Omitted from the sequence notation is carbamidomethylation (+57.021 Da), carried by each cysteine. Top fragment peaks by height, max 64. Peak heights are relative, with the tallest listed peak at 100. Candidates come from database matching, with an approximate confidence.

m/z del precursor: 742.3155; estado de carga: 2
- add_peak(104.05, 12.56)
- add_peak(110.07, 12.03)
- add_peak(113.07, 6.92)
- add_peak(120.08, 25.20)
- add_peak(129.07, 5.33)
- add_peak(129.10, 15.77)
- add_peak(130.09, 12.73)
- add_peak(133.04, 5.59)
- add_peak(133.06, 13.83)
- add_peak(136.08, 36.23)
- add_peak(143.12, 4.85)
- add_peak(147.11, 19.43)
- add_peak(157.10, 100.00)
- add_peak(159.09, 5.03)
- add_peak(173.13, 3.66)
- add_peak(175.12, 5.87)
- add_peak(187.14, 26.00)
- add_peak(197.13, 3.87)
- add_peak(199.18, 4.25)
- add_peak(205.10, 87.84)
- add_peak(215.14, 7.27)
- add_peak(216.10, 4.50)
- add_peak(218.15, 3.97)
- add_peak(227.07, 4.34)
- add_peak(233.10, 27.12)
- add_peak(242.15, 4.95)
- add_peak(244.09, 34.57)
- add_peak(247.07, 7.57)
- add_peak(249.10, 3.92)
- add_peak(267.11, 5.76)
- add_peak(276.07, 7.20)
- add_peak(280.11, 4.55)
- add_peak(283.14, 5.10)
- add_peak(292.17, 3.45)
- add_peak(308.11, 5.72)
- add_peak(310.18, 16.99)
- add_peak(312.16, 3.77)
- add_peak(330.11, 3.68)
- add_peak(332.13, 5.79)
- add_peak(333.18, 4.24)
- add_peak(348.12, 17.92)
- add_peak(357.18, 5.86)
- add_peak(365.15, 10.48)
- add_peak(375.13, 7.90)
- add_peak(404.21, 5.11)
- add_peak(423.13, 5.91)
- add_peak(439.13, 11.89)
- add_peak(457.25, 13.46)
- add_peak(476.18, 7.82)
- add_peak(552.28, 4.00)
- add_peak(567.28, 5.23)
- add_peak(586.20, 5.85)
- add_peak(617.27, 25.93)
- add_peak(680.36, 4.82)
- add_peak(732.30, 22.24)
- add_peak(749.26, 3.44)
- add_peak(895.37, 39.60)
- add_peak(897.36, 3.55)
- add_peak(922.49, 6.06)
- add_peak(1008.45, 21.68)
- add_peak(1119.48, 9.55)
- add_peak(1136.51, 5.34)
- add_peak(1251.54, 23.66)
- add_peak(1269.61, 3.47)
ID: TMDQLYDCFYK (99%)
Modified residues: only the fixed ones
Theoretical neutral mass: 1482.6159 Da
Mass error: +0.3 ppm
Explained intensity: 67%
Fragment assignments:
147.11,y1+
310.18,y2+
457.25,y3+
617.27,y4+
732.30,y5+
895.37,y6+
1008.45,y7+
1136.51,y8+
1251.54,y9+
233.10,b2+
348.12,b3+
476.18,b4+
129.10,y1-H2O+
130.09,y1-NH3+
292.17,y2-H2O+
1119.48,y8-NH3+
330.11,b3-H2O+
205.10,a2+
216.10,internal DQ-CO
242.15,internal QL
244.09,internal DQ
247.07,internal MD
276.07,internal DC
280.11,internal CF-CO
308.11,internal CF
357.18,internal DQL
375.13,internal MDQ
423.13,internal DCF
439.13,internal YDC
586.20,internal YDCF
104.05,imm. M
120.08,imm. F
133.04,imm. C(cam)
136.08,imm. Y

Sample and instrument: Digest: trypsin. Fragmented using HCD.